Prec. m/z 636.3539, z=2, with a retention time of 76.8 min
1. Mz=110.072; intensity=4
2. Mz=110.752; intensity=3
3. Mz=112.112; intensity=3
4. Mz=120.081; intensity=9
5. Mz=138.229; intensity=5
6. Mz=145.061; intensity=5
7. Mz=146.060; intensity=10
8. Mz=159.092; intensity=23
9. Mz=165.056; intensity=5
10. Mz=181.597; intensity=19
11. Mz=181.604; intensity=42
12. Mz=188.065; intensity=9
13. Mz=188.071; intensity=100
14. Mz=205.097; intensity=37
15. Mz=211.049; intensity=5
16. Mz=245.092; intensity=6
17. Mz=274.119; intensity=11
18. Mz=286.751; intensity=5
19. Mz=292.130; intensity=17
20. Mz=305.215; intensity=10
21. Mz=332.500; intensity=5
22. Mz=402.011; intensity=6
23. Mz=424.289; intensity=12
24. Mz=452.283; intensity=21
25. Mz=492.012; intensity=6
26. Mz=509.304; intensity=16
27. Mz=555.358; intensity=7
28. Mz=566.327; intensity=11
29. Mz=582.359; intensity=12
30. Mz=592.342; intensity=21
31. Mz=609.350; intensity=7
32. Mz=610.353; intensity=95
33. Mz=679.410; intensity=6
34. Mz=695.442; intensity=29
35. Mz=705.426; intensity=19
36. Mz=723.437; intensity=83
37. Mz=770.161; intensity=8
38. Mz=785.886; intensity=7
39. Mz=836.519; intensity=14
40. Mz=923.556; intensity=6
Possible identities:
* [TMTpro]-FGTLLSGSW | very high
Molecular formula: C54[13C]7H91N11[15N]2O16
Share of listed intensity explained: 61%
Bond coverage: 8 of 8
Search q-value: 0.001
Peak annotations:
b3	610.353
b4	723.437
y1	205.097
a4	695.442
imm. W	159.092
b3-H2O	592.342
b1	452.283
b4-H2O	705.426
y2	292.130
b2	509.304
b5	836.519
a1	424.289
a3	582.359
y2-H2O	274.119
tag ion	305.215
imm. F	120.081
b6	923.556
internal SG	145.061

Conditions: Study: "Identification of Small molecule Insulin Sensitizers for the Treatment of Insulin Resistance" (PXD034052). The sample originates from Mus musculus. The digesting enzyme was trypsin. Data were collected with HCD fragmentation on Orbitrap Eclipse.